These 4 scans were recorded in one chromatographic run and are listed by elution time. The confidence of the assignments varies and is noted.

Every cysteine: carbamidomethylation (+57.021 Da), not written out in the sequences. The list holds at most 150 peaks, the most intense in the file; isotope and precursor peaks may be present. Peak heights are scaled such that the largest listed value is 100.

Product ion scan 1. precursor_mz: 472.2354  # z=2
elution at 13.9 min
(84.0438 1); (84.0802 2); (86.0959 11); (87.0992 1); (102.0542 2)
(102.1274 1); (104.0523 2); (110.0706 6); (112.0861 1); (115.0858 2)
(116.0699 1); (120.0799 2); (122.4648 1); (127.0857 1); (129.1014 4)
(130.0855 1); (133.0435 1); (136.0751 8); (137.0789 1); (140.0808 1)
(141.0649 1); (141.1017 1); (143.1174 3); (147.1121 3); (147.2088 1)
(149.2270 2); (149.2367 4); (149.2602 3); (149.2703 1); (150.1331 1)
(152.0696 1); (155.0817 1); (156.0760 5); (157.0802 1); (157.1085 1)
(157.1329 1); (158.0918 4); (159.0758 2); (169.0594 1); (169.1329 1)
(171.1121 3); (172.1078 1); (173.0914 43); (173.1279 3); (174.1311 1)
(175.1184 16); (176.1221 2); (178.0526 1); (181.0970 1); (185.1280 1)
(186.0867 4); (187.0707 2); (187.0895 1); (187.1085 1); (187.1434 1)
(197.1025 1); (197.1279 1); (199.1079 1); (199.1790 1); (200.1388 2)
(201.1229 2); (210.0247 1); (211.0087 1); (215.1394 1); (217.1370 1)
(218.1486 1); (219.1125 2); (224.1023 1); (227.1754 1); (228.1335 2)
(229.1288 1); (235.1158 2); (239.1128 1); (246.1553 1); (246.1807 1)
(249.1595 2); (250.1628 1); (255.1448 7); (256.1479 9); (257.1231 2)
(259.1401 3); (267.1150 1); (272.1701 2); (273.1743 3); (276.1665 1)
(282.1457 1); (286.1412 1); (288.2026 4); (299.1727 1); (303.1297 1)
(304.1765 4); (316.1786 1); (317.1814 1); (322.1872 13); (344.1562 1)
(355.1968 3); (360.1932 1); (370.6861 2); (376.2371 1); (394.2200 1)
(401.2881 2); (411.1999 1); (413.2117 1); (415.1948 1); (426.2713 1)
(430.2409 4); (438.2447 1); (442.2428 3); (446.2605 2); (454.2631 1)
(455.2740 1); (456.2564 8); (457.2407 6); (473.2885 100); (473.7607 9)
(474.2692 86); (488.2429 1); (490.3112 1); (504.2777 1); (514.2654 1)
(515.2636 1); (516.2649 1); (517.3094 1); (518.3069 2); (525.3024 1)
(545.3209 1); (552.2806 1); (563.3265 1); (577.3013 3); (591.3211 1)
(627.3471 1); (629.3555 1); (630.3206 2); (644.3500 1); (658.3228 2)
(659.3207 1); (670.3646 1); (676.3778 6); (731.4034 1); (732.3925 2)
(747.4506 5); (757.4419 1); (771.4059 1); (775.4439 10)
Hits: {"ANMIVASTH": 0.80}
Fragment annotation: immonium L/I (86.0959), immonium L/I isotope (87.0992), immonium M (104.0523), immonium H (110.0706), y1 (156.0760), y1 isotope (157.0802), a2 (158.0918), b2-17 (169.0594), b2 (186.0867), b2 isotope (187.0895), y2-18 (239.1128), y2 (257.1231), y3 (344.1562), y7-18^2+ (370.6861), y4 (415.1948), y5 (514.2654), y6 (627.3471)

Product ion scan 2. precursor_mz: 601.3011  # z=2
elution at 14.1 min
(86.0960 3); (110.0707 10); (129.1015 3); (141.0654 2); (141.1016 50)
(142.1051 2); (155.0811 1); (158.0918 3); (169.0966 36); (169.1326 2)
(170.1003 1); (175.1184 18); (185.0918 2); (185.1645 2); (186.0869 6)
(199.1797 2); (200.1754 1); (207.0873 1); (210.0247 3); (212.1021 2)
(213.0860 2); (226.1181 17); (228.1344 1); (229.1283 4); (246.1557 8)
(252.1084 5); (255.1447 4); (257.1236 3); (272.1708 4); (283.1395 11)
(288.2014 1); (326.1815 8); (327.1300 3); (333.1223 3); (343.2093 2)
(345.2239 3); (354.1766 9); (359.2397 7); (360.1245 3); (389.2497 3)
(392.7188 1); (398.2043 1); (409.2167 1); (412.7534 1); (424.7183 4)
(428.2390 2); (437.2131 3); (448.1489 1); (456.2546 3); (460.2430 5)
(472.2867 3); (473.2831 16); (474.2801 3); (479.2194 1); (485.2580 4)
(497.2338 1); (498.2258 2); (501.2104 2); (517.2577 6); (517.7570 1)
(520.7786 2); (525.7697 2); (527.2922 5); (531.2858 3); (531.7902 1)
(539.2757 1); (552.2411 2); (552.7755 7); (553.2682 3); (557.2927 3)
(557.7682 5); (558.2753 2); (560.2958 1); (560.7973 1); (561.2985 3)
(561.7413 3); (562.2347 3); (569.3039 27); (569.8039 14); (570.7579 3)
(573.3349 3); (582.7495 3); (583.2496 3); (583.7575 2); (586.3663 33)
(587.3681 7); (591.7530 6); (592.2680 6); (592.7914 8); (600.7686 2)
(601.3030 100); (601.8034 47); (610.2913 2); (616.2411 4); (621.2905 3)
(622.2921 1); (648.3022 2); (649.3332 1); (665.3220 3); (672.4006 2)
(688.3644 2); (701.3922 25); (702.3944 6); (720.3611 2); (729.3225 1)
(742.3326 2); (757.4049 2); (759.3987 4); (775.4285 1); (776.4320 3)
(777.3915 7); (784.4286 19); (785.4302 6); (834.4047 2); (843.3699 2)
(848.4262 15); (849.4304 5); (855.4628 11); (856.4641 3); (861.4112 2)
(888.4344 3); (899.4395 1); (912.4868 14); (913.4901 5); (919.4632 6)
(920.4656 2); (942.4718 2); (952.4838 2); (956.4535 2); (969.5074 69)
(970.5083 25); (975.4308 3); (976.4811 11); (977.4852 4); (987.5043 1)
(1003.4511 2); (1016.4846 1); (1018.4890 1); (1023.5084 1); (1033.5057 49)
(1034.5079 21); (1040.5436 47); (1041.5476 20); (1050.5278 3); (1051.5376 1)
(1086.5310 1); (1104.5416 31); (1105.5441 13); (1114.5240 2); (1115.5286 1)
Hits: {"PAGGAM[Oxidation]DLNLAR": 0.99}
Formula: C49H84N16O17S
Fragment annotation: immonium L/I (86.0960), a2 (141.1016), a2 isotope (142.1051), y1-17 (158.0918), b2 (169.0966), b2 isotope (170.1003), y1 (175.1184), int(AGG) (186.0869), b3 (226.1181), int(LN) (228.1344), y2-17 (229.1283), y2 (246.1557), a4 (255.1447), int(AGGA) (257.1236), b4 (283.1395), a5 (326.1815), int(GGAM[Oxidation]) (333.1223), b5 (354.1766), y3 (359.2397), y7-64^2+ (392.7188), y7^2+ (424.7183), b6-64 (437.2131), y4-17 (456.2546), y4 (473.2831), y10-64^2+ (485.2580), b6 (501.2104), y10^2+ (517.2577), y10^2+ isotope (517.7570), y11-64^2+ (520.7786), b7-64 (552.2411), y11^2+ (552.7755), parent-64^2+ (569.3039), parent-64^2+ isotope (569.8039), y5 (586.3663), y5 isotope (587.3681), parent-17^2+ (592.7914), parent^2+ (601.3030), parent^2+ isotope (601.8034), b7 (616.2411), b8-64 (665.3220), y6 (701.3922), y6 isotope (702.3944), b8 (729.3225), y7-64 (784.4286), y7-64 isotope (785.4302), b9 (843.3699), y7 (848.4262), y7 isotope (849.4304), y8-64 (855.4628), y8-64 isotope (856.4641), y9-64 (912.4868), y9-64 isotope (913.4901), y8 (919.4632), y8 isotope (920.4656), b10 (956.4535), y10-64 (969.5074), y10-64 isotope (970.5083), y9 (976.4811), y9 isotope (977.4852), y10-17 (1016.4846), y10 (1033.5057), y10 isotope (1034.5079), y11-64 (1040.5436), y11-64 isotope (1041.5476), y11-18 (1086.5310), y11 (1104.5416), y11 isotope (1105.5441)

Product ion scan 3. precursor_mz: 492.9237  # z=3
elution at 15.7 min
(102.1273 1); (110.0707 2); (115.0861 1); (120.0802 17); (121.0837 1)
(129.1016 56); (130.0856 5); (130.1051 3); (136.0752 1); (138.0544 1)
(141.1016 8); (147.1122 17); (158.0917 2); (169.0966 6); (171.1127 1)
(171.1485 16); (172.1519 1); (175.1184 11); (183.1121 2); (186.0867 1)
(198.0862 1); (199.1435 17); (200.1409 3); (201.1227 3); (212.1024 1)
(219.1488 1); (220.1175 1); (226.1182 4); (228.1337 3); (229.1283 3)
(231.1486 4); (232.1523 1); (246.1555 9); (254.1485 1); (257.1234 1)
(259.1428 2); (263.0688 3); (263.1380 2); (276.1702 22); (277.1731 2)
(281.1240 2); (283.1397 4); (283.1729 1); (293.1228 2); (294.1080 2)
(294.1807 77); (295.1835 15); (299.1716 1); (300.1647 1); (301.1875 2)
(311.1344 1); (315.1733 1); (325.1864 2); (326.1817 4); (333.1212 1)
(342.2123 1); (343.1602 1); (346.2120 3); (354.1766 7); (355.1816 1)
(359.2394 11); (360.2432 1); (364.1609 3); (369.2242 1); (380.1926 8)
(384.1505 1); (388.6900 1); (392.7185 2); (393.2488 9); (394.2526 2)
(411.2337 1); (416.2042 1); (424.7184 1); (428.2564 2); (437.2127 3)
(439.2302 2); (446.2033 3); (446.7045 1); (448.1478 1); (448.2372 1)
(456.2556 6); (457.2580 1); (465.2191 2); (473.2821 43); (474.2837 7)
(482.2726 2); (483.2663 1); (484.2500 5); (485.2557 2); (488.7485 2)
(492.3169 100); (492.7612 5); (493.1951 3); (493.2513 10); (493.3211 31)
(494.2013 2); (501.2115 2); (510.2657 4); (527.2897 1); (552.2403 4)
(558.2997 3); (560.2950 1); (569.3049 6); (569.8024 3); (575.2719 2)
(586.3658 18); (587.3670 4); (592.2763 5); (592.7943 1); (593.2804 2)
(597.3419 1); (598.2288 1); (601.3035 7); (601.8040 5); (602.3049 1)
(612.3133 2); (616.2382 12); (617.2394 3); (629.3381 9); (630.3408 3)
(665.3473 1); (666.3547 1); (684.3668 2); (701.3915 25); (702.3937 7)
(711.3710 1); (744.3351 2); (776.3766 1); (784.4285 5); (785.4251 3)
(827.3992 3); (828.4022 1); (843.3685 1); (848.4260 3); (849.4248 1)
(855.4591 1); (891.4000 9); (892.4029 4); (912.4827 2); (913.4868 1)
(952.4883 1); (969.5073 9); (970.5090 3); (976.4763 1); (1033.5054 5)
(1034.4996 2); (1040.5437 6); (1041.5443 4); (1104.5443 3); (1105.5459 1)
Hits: {"FKPAGGAM[Oxidation]DLNLAR": 0.99}
Formula: C64H105N19O19S
Fragment annotation: immonium F (120.0802), immonium F isotope (121.0837), y1-17 (158.0917), y1 (175.1184), int(AGG) (186.0867), int(PAG) (226.1182), y2-17 (229.1283), y2 (246.1555), int(AGGA) (257.1234), b2-17 (259.1428), b2 (276.1702), b2 isotope (277.1731), int(PAGG) (283.1397), int(NLA) (299.1716), b7^2+ (315.1733), int(GGAM[Oxidation]) (333.1212), y3-17 (342.2123), int(DLN) (343.1602), int(PAGGA) (354.1766), int(PAGGA) isotope (355.1816), y3 (359.2394), y3 isotope (360.2432), b8^2+ (388.6900), y7-64^2+ (392.7185), y7-17^2+ (416.2042), y7^2+ (424.7184), b9^2+ (446.2033), b9^2+ isotope (446.7045), y4-17 (456.2556), y4-17 isotope (457.2580), y4 (473.2821), y4 isotope (474.2837), b5-18 (483.2663), b5-17 (484.2500), b5-17 isotope (485.2557), y9^2+ (488.7485), int(PAGGAM[Oxidation]) (501.2115), b6 (558.2997), y12-64^2+ (569.3049), y12-64^2+ isotope (569.8024), y5 (586.3658), y5 isotope (587.3670), y12-17^2+ (592.7943), y12^2+ (601.3035), y12^2+ isotope (601.8040), y12^2+ 2nd isotope (602.3049), b7-17 (612.3133), b7 (629.3381), b7 isotope (630.3408), y13^2+ (665.3473), y6-17 (684.3668), y6 (701.3915), y6 isotope (702.3937), b8 (776.3766), y7-64 (784.4285), y7-64 isotope (785.4251), b9-64 (827.3992), b9-64 isotope (828.4022), y7 (848.4260), y7 isotope (849.4248), b9 (891.4000), b9 isotope (892.4029), y9-64 (912.4827), y9-64 isotope (913.4868), y10-64 (969.5073), y10-64 isotope (970.5090), y9 (976.4763), y10 (1033.5054), y10 isotope (1034.4996), y11-64 (1040.5437), y11-64 isotope (1041.5443), y11 (1104.5443), y11 isotope (1105.5459)

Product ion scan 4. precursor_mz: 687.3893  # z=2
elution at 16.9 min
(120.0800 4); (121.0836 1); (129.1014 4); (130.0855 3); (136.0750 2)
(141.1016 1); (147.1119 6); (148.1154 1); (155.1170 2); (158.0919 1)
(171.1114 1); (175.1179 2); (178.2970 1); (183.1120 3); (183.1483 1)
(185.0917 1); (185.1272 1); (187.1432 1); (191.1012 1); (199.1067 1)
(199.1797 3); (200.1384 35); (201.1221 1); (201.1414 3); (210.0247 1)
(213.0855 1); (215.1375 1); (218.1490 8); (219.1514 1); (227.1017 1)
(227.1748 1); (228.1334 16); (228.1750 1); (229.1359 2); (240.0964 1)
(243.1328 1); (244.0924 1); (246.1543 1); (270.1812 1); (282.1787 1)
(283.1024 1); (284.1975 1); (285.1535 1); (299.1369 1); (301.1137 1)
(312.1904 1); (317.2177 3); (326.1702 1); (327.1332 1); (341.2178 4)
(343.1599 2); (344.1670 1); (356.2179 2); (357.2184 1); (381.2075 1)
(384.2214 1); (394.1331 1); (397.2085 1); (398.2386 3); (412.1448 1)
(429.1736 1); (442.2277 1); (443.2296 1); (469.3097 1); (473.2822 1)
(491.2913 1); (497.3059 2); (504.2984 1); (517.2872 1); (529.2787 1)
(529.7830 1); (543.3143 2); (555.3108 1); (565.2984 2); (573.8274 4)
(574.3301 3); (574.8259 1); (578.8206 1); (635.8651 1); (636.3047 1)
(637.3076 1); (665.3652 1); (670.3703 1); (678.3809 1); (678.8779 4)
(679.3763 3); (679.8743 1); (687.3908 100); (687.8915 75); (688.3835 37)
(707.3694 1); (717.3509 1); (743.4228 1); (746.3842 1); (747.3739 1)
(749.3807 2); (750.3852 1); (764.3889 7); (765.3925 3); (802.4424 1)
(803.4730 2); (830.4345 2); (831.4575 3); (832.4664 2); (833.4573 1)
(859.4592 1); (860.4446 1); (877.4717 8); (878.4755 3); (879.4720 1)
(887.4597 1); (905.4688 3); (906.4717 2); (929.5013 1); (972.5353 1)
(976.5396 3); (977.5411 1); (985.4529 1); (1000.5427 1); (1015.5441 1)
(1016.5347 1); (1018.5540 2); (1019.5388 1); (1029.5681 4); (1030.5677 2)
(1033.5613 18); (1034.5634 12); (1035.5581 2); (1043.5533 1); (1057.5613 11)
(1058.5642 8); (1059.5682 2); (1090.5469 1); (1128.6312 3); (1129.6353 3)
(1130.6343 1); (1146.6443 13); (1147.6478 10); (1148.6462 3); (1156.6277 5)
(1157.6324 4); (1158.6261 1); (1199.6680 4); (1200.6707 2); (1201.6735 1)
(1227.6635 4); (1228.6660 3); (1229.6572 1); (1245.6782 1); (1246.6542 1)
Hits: {"NIIGVIGAAPEVAK, carrying a sodium ion in place of a proton (+21.982 Da) at an undetermined site": 0.90}
Fragment annotation: y1-18 (129.1014), y1-17 (130.0855), y1 (147.1119), y1 isotope (148.1154), int(IG) (171.1114), int(II-28) (199.1797), a2 (200.1384), y2-17 (201.1221), a2 isotope (201.1414), y2 (218.1490), y2 isotope (219.1514), int(II) (227.1748), b2 (228.1334), b2 isotope (229.1359), int(IGV) (270.1812), int(IIG) (284.1975), y3 (317.2177), b3 (341.2178), b4-17 (381.2075), b4 (398.2386), a5 (469.3097), b5 (497.3059), y11^2+ (517.2872), y5 (565.2984), y12^2+ (573.8274), y12^2+ isotope (574.3301), parent-18^2+ (678.3809), parent-17^2+ (678.8779), parent-17^2+ isotope (679.3763), parent-17^2+ 2nd isotope (679.8743), parent^2+ (687.3908), parent^2+ isotope (687.8915), y7 (707.3694), y8-18 (746.3842), y8 (764.3889), y8 isotope (765.3925), y9-18 (859.4592), y9-17 (860.4446), y9 (877.4717), y9 isotope (878.4755), y9 2nd isotope (879.4720), y10 (976.5396), y10 isotope (977.5411), y11-18 (1015.5441), y11-17 (1016.5347), a11 (1029.5681), a11 isotope (1030.5677), y11 (1033.5613), y11 isotope (1034.5634), y11 2nd isotope (1035.5581), b11 (1057.5613), b11 isotope (1058.5642), b11 2nd isotope (1059.5682), y12-18 (1128.6312), y12-18 isotope (1129.6353), y12-18 2nd isotope (1130.6343), y12 (1146.6443), y12 isotope (1147.6478), y12 2nd isotope (1148.6462), b12 (1156.6277), b12 isotope (1157.6324), b12 2nd isotope (1158.6261), a13 (1199.6680), a13 isotope (1200.6707), a13 2nd isotope (1201.6735), b13 (1227.6635), b13 isotope (1228.6660)

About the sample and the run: In terms of species, the sample is from Methanococcus maripaludis. Conditions of this sample: material: Strep-Tactin affinity-purified protein complexes. The proteins were cleaved with trypsin. Data were collected on Orbitrap Fusion Lumos.